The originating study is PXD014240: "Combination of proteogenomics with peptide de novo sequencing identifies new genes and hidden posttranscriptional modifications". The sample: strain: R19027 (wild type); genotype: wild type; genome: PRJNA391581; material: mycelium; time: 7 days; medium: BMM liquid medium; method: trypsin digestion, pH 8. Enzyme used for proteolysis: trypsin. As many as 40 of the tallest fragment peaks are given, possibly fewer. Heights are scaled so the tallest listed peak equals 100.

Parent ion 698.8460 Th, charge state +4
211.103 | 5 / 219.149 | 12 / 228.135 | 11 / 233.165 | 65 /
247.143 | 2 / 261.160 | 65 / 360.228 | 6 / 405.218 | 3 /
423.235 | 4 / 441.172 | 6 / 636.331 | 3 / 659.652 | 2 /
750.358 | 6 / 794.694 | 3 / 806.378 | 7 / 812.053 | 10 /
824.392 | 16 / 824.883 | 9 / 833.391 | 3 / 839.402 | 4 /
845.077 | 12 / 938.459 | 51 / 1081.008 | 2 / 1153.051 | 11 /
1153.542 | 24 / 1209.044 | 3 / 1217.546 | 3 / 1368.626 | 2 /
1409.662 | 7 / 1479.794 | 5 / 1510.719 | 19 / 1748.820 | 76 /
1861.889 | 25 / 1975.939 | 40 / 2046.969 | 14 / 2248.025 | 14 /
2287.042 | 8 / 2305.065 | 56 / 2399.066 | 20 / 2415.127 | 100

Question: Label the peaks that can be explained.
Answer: y(21)-H2O at 2415.127 | y(14) at 1748.820 | a(2) at 233.165 | b(2) at 261.160 | y(20) at 2305.065 | y(7) at 938.459 | y(16) at 1975.939 | y(15) at 1861.889 | y(12) at 1510.719 | y(13)(2+) at 824.392 | y(19) at 2248.025 | y(17) at 2046.969 | internal FV-CO at 219.149 | y(20)(2+) at 1153.051 | internal VQ at 228.135 | y(20)-H2O at 2287.042 | y(11) at 1409.662 | b(3) at 360.228 | y(3) at 423.235 | y(6)(2+) at 405.218 | internal FV at 247.143 | y(18)(2+) at 1081.008

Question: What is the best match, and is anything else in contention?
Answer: IFVQGSNANITHTINEDERTEFTR, 99%

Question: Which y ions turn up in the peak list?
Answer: y3, y6, y7, y11, y12, y13, y14, y15, y16, y17, y18, y19 and y20.

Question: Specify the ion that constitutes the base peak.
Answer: Peak m/z 2415.127 -> y(21)-H2O: the last 21 residues (QGSNANITHTINEDERTEFTR), charge 1+ after loss of water.

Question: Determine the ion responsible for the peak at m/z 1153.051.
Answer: It is y(20)(2+) at m/z 1153.051: the last 20 residues (GSNANITHTINEDERTEFTR), charge 2+.